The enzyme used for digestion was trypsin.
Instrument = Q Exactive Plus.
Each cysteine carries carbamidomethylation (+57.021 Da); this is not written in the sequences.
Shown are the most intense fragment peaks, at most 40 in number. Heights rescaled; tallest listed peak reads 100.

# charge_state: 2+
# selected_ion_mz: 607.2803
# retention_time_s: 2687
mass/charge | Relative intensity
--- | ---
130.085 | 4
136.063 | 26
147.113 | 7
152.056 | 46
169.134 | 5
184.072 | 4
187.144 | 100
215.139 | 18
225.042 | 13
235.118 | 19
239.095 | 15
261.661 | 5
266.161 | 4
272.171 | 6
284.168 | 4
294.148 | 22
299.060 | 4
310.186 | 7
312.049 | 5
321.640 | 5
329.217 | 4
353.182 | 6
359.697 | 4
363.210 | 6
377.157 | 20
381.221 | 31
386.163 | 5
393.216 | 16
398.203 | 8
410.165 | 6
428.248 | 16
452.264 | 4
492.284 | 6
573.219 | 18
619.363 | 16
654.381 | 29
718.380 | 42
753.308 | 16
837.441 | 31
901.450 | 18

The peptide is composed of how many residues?
10 residues in total.

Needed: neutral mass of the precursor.
First m/z − 1.00728, then × 2: 1212.546 Da.

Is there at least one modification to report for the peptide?
Yes, as follows: phosphorylation on S3 and oxidation on M9.

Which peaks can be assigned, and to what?
y1 (147.113); y2 (294.148); y3 (393.216); y4 (492.284); y6 (718.380); y6^2+ (359.697); b2 (215.139); y1-NH3 (130.085); y3-CH4SO (329.217); y6-CH4SO (654.381); y8-H3PO4 (901.450); b4-H3PO4 (398.203); a2 (187.144)

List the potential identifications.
{"TIS(+79.97)NPEVVM(+15.99)K": "confident"}

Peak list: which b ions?
b2.

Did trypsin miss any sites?
It has none.